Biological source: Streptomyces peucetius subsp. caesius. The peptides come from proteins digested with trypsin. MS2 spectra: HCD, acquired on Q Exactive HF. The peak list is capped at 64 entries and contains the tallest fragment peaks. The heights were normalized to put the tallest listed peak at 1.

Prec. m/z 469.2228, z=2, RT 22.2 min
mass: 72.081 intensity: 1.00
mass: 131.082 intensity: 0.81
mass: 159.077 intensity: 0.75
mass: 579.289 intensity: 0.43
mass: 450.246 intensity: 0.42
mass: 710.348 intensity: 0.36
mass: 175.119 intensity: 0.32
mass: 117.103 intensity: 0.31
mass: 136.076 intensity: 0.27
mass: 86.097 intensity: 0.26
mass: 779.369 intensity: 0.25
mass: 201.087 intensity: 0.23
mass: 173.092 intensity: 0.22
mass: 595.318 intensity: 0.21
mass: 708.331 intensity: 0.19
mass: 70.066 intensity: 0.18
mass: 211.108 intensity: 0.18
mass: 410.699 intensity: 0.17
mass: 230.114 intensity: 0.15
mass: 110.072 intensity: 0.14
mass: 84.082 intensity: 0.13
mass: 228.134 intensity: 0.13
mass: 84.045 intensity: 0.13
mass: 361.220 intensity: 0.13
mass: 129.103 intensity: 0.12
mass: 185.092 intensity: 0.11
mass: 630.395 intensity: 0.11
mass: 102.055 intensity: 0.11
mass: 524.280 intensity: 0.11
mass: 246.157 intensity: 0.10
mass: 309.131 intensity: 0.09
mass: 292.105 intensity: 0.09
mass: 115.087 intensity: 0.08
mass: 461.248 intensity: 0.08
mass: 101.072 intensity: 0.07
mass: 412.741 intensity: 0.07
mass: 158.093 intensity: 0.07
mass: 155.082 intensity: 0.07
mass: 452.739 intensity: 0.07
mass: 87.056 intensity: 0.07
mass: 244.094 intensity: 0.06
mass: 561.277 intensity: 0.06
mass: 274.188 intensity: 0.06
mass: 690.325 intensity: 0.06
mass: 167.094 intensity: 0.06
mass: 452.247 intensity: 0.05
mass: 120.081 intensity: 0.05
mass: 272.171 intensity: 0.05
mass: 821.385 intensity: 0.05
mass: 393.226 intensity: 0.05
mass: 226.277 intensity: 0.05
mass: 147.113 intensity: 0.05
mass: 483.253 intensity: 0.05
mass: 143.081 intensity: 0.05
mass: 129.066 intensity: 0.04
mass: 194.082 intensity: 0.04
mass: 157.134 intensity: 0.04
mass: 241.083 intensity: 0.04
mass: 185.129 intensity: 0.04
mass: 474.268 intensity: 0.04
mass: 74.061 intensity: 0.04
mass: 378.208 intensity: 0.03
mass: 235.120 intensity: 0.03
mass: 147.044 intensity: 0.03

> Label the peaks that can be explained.
* 175.119 = y1
* 246.157 = y2
* 393.226 = y3
* 450.246 = y4
* 579.289 = y5
* 708.331 = y6
* 779.369 = y7
* 159.077 = b2
* 230.114 = b3
* 158.093 = y1-NH3
* 561.277 = y5-H2O
* 690.325 = y6-H2O
* 131.082 = a2
* 84.045 = E-H2O immonium
* 102.055 = E immonium
* 120.081 = F immonium

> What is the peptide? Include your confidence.
SAAEEGFAR
Conf.: 0.99

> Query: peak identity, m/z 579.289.
m/z 579.289 is assigned as y5, that is, the last 5 residues (EGFAR), charge 1+.

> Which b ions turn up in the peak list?
b2 and b3.

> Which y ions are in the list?
y1, y2, y3, y4, y5, y6 and y7.